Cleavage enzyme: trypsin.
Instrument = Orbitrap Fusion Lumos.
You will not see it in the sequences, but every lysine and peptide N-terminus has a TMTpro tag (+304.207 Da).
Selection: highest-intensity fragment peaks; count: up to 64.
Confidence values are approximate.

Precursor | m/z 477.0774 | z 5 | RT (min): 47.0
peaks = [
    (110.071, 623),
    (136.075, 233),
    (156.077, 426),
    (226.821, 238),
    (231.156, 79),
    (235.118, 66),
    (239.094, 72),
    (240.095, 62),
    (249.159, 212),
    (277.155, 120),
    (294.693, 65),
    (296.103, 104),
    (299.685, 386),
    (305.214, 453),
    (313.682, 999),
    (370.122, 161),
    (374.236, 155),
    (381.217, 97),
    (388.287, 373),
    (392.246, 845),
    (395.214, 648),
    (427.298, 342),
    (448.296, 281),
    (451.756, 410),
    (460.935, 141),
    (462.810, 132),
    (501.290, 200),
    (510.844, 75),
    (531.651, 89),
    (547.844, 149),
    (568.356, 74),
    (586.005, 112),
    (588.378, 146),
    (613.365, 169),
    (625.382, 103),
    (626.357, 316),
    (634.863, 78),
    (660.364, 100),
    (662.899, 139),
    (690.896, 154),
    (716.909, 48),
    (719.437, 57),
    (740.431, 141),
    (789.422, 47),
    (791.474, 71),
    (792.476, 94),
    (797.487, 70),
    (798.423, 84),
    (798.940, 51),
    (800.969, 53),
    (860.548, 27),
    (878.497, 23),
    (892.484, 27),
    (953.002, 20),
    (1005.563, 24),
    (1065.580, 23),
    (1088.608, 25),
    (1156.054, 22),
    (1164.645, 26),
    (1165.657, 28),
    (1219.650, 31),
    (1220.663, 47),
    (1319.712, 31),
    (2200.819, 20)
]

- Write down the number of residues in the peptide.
  It has 12 residues.

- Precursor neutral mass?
  From (m/z − 1.00728) × 5 we get 2380.351 Da.

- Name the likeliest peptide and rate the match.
  - SPHYIVMNDKKH	very high

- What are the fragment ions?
  156.077 -> y1+ | 588.378 -> y2+ | 294.693 -> y2++ | 510.844 -> y3++ | 568.356 -> y4++ | 625.382 -> y5++ | 690.896 -> y6++ | 460.935 -> y6+++ | 740.431 -> y7++ | 531.651 -> y8+++ | 878.497 -> y9++ | 586.005 -> y9+++ | 392.246 -> b1+ | 626.357 -> b3+ | 313.682 -> b3++ | 789.422 -> b4+ | 395.214 -> b4++ | 451.756 -> b5++ | 501.290 -> b6++ | 235.118 -> int(PH) | 249.159 -> int(YI-CO) | 277.155 -> int(YI) | 110.071 -> imm(H) | 136.075 -> imm(Y) | 305.214 -> tag ion

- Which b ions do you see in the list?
  b1, b3, b4, b5 and b6.